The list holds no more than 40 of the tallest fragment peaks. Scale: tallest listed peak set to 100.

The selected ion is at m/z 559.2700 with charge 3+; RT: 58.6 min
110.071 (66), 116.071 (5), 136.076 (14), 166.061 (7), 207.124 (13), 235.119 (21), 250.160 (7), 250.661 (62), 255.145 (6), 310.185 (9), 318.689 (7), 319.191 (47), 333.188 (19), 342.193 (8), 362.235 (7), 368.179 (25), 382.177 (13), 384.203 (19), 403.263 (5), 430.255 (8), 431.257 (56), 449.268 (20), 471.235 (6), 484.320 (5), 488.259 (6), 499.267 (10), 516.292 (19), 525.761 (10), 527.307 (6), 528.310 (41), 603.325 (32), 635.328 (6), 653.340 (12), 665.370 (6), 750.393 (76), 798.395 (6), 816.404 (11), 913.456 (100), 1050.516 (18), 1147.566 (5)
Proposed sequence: (tmtpro)-GS(ph)PHYFSPFRP - 0.99
Modified residues: a TMTpro tag on the N-terminus and phosphorylation on S2
Chemical formula: C70[13C]7H108N17[15N]2O21P
Mass error: +0.1 ppm
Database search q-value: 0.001
Species: Homo sapiens
Precursor neutral mass: 1674.788 Da
Peptide ends: one end was not made by the enzyme
Order not shown by the fragments: P8-R10
Explained peaks: 116.071 y1 | 516.292 y4 | 603.325 y5 | 750.393 y6 | 913.456 y7 | 1050.516 y8 | 525.761 y8^2 | 1147.566 y9 | 362.235 b1 | 382.177 b4^2 | 255.145 y2-17 | 499.267 y4-17 | 431.257 b2-98 | 528.310 b3-98 | 665.370 b4-98 | 333.188 b4-98^2 | 207.124 PH-28 internal | 235.119 PH internal | 488.259 SPFR internal | 110.071 H immonium | 136.076 Y immonium

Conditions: The material is from Homo sapiens. Conditions of this sample: strain: HEC-50B; material: cells; time: 12 days culture; extract: phosphopeptides (Fe-NTA enrichment); mixed conditions: wild type and MAPK14 knockout, 2D monolayer and 3D spheroid; fraction: 1. The peptides result from digestion with trypsin. Acquisition: HCD on Orbitrap Exploris 480.